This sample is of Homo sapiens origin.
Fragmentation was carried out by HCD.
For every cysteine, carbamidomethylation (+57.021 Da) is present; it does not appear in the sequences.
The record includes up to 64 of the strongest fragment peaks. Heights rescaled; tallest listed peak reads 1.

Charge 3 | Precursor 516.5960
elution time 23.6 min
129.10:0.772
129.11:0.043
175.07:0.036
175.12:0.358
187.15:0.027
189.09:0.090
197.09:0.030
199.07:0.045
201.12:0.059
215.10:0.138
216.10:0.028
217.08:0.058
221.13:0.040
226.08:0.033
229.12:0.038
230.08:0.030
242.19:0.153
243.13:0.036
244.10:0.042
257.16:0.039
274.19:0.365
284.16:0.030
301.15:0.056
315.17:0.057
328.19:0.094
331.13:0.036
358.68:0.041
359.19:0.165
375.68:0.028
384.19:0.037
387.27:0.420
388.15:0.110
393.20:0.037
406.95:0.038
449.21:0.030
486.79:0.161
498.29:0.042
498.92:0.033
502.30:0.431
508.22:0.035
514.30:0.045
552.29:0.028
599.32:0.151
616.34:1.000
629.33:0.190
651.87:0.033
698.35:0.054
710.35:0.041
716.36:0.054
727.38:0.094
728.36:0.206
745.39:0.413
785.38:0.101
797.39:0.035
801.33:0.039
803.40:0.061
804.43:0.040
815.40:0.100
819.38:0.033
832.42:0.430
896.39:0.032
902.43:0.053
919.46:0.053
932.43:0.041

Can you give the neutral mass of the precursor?
Using (m/z − 1.00728) × 3, the mass is 1546.766 Da.

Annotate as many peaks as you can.
* 175.07 = int SS
* 175.12 = y1
* 189.09 = int SE-CO
* 199.07 = int SE-H2O
* 201.12 = int DL-CO
* 217.08 = int SE
* 229.12 = int DL
* 230.08 = int ND
* 242.19 = b2
* 244.10 = int QD
* 257.16 = y2-NH3
* 274.19 = y2
* 315.17 = b6++
* 328.19 = int DLV
* 331.13 = int SQD
* 358.68 = b7++
* 387.27 = y3
* 388.15 = int GSQD
* 393.20 = b8-H2O++
* 502.30 = y4
* 514.30 = b5
* 599.32 = y5-NH3
* 616.34 = y5
* 629.33 = b6
* 698.35 = b7-H2O
* 716.36 = b7
* 727.38 = y6-H2O
* 728.36 = y6-NH3
* 745.39 = y6
* 785.38 = b8-H2O
* 803.40 = b8
* 832.42 = y7
* 902.43 = y8-NH3
* 919.46 = y8
* 932.43 = b9

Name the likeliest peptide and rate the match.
{"LKGSQDSSENDLVR": 0.95}

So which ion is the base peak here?
It is y5 at m/z 616.34: the last 5 residues (NDLVR), charge 1+.

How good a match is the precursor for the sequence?
The m/z should be 516.5935 in theory, so the error is +4.8 ppm.

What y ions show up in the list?
y1, y2, y3, y4, y5, y6, y7 and y8.

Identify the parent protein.
Villin-like protein (VILL, O15195), residues 759 to 772.